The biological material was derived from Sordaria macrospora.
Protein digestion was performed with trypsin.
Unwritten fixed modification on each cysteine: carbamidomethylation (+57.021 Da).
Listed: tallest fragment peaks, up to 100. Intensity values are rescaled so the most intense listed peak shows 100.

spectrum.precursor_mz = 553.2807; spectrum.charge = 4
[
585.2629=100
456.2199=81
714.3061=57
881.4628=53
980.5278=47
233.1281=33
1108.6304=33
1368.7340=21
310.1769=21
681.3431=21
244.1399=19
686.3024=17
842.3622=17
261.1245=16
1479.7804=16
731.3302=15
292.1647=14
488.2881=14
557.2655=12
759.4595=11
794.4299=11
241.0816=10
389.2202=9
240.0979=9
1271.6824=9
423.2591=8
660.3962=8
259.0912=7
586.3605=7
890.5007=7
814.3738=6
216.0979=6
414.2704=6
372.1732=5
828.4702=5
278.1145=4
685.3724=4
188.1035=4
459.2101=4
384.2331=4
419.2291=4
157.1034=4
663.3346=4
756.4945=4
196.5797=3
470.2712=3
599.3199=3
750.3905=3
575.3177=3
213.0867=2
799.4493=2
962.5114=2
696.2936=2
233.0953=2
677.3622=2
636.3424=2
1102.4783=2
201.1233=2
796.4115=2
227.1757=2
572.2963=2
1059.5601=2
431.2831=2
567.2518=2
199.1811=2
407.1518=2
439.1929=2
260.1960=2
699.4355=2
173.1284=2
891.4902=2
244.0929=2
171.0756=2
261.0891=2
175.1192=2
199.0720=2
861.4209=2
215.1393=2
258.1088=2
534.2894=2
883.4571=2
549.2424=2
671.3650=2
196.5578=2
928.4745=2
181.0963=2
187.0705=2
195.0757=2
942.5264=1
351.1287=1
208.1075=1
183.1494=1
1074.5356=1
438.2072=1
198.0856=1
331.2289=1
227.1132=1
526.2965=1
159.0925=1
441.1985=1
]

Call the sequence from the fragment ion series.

The precursor, m/z 553.2807 with charge state 4+, has neutral mass 2209.094 Da.

y series, C-terminal residue first, counted from water plus a proton (19.018):
y2 310.1769: +291.1591 = tentatively K + Y, order unknown
y3 423.2591: +113.0822 = L/I
y5 681.3431: +258.0840 = perhaps E + E
y6 794.4299: +113.0868 = L/I
y7 881.4628: +87.0329 = S
y8 980.5278: +99.0650 = V
y9 1108.6304: +128.1026 = K
y10 1271.6824: +163.0520 = Y
y11 1368.7340: +97.0516 = P
End of the y ladder to MH+: 841.37 = residues not identified by this step

The b series is read from the N-terminus and starts from a proton (1.007):
b2 244.1399: +243.1326 = tentatively D + K, or R + S, order unknown
b4 456.2199: +212.0800 = tentatively D + P, order unknown
b5 585.2629: +129.0430 = E
b6 714.3061: +129.0432 = E
b7 842.3622: +128.0561 = Q
b9 1102.4783: +260.1161 = tentatively L/I + M(+15.99), or P + Y, order unknown

So far the sequence reads [243.1326][212.0800]EEQPYKVSL[258.0840]L[291.1591], with masses in place of the unread parts. L is written for L/I.

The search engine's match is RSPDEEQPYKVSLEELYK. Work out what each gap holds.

- RS: calculated 243.133, observed 243.1326
- PD: calculated 212.080, observed 212.0800
- EE: calculated 258.085, observed 258.0840
- YK: calculated 291.158, observed 291.1591
Total: 2209.090 Da calculated, 2209.094 Da from the precursor.

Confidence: high, 99%
Fragment matches: 585.2629 is b5, 456.2199 is b4, 714.3061 is b6, 881.4628 is y7, 980.5278 is y8, 233.1281 is int PY-CO, 1108.6304 is y9, 1368.7340 is y11, 310.1769 is y2, 681.3431 is y5, 244.1399 is b2, 842.3622 is b7, 261.1245 is int PY, 1479.7804 is y12-NH3, 292.1647 is y2-H2O, 488.2881 is int PYKV, 557.2655 is a5, 794.4299 is y6, 241.0816 is int EE-H2O, 389.2202 is int PYK, 240.0979 is int EQ-H2O, 1271.6824 is y10, 423.2591 is y3, 259.0912 is int EE, 372.1732 is int LEE, 459.2101 is int SLEE, 663.3346 is y5-H2O, 575.3177 is int PYKVS, 213.0867 is int PD, 962.5114 is y8-H2O, 696.2936 is b6-H2O, 636.3424 is y10++, 1102.4783 is b9, 201.1233 is int SL, 567.2518 is b5-H2O, 439.1929 is b4-NH3, 173.1284 is int SL-CO, 258.1088 is int EQ, 534.2894 is y4-H2O, 438.2072 is b4-H2O, 227.1132 is b2-NH3